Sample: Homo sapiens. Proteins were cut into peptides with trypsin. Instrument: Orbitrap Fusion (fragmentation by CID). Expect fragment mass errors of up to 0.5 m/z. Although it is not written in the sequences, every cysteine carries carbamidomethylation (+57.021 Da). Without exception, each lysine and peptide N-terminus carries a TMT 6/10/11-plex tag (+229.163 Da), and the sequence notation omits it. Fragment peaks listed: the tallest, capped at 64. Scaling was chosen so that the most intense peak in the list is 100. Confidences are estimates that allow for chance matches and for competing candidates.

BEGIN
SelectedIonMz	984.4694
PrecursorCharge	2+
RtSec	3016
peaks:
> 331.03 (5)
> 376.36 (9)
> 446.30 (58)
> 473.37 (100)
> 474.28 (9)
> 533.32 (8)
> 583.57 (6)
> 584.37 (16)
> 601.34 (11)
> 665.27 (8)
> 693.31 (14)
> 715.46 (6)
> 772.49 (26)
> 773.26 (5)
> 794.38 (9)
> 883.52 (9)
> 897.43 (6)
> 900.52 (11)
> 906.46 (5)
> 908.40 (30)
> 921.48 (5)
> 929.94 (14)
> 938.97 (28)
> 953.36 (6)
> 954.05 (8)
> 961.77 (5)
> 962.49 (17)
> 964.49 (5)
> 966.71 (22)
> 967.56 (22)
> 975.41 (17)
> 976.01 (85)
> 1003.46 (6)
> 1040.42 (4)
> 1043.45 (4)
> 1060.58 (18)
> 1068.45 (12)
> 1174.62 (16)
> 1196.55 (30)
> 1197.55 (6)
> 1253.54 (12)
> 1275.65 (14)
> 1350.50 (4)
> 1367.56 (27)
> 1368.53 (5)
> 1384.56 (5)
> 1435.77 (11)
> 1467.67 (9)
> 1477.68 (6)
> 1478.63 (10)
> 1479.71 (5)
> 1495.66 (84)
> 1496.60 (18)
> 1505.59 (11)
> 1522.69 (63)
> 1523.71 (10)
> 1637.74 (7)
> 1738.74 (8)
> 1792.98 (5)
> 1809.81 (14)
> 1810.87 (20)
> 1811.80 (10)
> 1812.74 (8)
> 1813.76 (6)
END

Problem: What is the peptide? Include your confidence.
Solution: TDSCTNCQGNQPK [0.99]

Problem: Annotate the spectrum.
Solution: 473.37 = y2; 1495.66 = b11; 1522.69 = y11; 446.30 = b2; 1196.55 = b8; 908.40 = b6; 1367.56 = b10; 772.49 = y5; 1496.60 = b11 M+1; 1060.58 = y7; 975.41 = precursor-H2O²⁺; 1174.62 = y8; 584.37 = y3-NH3; 1275.65 = y9; 693.31 = b4; 1068.45 = b7; 1253.54 = b9; 900.52 = y6; 1435.77 = y10; 601.34 = y3; 1523.71 = y11 M+1; 1478.63 = b11-NH3; 883.52 = y6-NH3; 794.38 = b5; 474.28 = y2 M+1; 1467.67 = a11; 376.36 = y1; 665.27 = a4; 533.32 = b3; 1637.74 = y12; 1197.55 = b8 M+1; 1477.68 = b11-H2O; 715.46 = y4; 1368.53 = b10 M+1; 1479.71 = b11-NH3 M+1; 1040.42 = a7; 1043.45 = y7-NH3; 1350.50 = b10-NH3